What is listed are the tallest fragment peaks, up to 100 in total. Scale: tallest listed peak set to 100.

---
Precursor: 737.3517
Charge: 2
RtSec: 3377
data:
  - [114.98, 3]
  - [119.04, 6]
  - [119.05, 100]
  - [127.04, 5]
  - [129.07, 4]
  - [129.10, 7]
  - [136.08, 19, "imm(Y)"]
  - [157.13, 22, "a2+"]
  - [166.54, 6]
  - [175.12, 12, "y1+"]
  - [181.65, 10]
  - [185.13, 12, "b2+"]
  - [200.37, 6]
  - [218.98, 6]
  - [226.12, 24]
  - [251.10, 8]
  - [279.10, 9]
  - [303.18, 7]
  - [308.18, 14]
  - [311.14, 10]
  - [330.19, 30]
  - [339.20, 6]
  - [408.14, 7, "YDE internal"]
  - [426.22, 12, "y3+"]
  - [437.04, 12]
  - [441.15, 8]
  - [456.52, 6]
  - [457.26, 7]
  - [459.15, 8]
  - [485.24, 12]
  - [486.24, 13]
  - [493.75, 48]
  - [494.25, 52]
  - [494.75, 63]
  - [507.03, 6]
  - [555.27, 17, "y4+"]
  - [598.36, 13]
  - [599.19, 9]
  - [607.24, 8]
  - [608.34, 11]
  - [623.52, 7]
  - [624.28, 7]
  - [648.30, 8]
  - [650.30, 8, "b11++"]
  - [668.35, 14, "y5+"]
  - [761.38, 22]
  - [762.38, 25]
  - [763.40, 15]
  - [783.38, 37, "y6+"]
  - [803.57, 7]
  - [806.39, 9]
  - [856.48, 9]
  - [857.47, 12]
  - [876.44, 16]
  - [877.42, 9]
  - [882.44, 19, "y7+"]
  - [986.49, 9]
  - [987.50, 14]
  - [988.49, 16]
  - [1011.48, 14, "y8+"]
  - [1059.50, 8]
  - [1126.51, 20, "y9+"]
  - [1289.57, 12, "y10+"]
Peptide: IAYDEVDIEHNR
Estimated confidence: near certain
Mods: none
Formula: C63H96N18O23
Matched intensity: 24%
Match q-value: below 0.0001
Organism: Mycobacterium tuberculosis
Order taken from the database: I1-A2, H10-N11

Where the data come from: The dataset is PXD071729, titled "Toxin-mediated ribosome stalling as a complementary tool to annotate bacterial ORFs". Sample organism: Mycobacterium tuberculosis H37Rv. Cultures induced with anhydrotetracycline 36 h, labelled with azidohomoalanine 12 h; newly synthesized proteins captured on alkyne click-chemistry resin, on-column trypsin digestion; label-free LC-MS/MS on Orbitrap Eclipse. Digest: trypsin. Acquisition was done on Orbitrap Eclipse.